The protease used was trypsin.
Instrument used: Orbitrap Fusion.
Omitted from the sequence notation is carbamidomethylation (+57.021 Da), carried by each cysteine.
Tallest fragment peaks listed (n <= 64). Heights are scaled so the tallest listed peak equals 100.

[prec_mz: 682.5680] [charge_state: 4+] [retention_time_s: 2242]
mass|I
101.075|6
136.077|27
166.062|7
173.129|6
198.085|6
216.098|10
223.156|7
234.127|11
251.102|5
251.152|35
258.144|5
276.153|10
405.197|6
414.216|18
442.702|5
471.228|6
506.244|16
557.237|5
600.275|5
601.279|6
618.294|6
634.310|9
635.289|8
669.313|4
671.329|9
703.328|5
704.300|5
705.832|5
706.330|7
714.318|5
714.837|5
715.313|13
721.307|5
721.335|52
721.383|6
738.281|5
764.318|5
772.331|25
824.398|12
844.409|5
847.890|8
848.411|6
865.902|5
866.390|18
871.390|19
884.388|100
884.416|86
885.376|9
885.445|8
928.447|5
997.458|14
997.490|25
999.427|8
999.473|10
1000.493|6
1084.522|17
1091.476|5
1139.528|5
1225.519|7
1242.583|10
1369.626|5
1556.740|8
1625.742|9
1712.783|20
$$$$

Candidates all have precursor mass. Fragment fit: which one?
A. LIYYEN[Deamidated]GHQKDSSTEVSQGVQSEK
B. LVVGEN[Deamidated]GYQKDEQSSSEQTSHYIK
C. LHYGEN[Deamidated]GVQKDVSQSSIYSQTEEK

Option C. Totals of matched b and y ions: 1 for A, 0 for B and 21 for C.

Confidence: probable, 95%
Identified fragments: 884.39 -> y7; 721.34 -> y6; 251.15 -> b2; 136.08 -> imm Y; 772.33 -> b7; 997.49 -> y8; 1712.78 -> b16-H2O; 871.39 -> b8; 866.39 -> y7-H2O; 414.22 -> b3; 1084.52 -> y9; 506.24 -> y4; 715.31 -> b6; 1242.58 -> b11; 276.15 -> y2; 216.10 -> internal SQ; 1625.74 -> b15-H2O; 634.31 -> y5; 671.33 -> b12++; 1556.74 -> b14; 706.33 -> b13-NH3++; 223.16 -> a2; 471.23 -> b4; 405.20 -> y3; 198.09 -> internal SQ-H2O; 600.28 -> b5; 1369.63 -> y12-NH3; 258.14 -> y2-H2O; 703.33 -> y6-H2O; 704.30 -> y6-NH3; 251.10 -> internal YS; 442.70 -> y7++; 714.84 -> b13++; 865.90 -> b16++; 705.83 -> b13-H2O++